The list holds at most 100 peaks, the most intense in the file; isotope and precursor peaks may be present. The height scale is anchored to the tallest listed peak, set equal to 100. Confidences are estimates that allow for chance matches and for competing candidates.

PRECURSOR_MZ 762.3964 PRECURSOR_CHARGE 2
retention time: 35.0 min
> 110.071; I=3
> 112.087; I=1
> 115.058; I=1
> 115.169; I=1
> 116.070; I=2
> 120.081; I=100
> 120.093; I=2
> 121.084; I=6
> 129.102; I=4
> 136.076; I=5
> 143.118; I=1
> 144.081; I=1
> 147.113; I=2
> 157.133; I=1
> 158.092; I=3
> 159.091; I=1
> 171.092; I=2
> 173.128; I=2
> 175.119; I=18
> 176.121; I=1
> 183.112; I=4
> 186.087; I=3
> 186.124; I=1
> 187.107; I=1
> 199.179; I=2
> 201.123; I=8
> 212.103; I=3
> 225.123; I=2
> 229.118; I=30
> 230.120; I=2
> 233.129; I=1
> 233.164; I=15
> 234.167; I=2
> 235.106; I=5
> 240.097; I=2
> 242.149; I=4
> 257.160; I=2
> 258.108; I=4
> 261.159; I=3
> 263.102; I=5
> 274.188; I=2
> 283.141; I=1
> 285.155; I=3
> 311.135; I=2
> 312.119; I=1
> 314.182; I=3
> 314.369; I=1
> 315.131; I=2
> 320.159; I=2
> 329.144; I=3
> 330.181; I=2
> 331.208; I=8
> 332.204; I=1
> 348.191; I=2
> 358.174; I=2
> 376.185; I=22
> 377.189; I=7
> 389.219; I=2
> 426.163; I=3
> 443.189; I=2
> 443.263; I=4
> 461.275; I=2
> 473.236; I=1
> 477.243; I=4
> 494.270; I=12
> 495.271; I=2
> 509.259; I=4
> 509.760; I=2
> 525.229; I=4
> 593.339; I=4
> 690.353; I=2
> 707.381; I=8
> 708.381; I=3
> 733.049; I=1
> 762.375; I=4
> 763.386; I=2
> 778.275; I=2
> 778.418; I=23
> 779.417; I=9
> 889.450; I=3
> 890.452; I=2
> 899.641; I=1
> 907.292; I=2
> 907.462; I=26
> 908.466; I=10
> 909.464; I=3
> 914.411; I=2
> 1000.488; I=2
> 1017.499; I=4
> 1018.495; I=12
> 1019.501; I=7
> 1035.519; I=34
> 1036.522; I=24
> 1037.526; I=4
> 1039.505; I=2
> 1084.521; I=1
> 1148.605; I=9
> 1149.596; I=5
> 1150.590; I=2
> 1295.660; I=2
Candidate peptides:
- LDFIQEANVYGVR | near certain
Modifications: none | Precursor mass error: +0.2 ppm | Matched intensity: 85% | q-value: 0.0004 | From protein: Long-chain fatty acid transport protein 6 (Slc27a6, E9Q9W4) | Species: Mus musculus | Precursor neutral mass: 1522.778 Da
Interpreted peaks: 175.12: y1, 274.19: y2, 331.21: y3, 494.27: y4, 593.34: y5, 707.38: y6, 778.42: y7, 907.46: y8, 1035.52: y9, 1148.61: y10, 1295.66: y11, 229.12: b2, 376.19: b3, 158.09: y1-NH3, 257.16: y2-NH3, 314.18: y3-NH3, 477.24: y4-NH3, 690.35: y6-NH3, 889.45: y8-H2O, 1017.50: y9-H2O, 1018.50: y9-NH3, 509.26: y9-H2O++, 358.17: b3-H2O, 201.12: a2, 348.19: a3, 186.09: AN internal, 233.16: FI-CO internal, 235.11: DF-CO internal, 240.10: QE-H2O internal, 242.15: IQ internal, 258.11: QE internal, 261.16: FI internal, 263.10: DF internal, 285.16: ANV internal, 311.14: QEA-H2O internal, 315.13: EAN internal, 320.16: VYG internal, 329.14: QEA internal, 389.22: FIQ internal, 443.19: QEAN internal, 112.09: immonium R-NH3, 120.08: immonium F, 136.08: immonium Y, 121.08: immonium F 13C, 176.12: y1 13C, 230.12: b2 13C, 234.17: FI-CO internal 13C, 377.19: b3 13C, 495.27: y4 13C, 509.76: y9-H2O++ 13C, 708.38: y6 13C, 779.42: y7 13C, 890.45: y8-H2O 13C, 908.47: y8 13C, 909.46: y8 13C2, 1019.50: y9-NH3 13C, 1036.52: y9 13C, 1037.53: y9 13C2

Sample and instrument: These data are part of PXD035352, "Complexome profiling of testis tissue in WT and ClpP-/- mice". The sample originates from Mus musculus. The sample: run type: fraction series; material: testis mitochondria; genotype: ClpP knockout; extract: digitonin-solubilised mitochondrial complexes, blue native gel slice. Enzymatic digestion was performed using trypsin. Instrument = Q Exactive; fragmentation = HCD.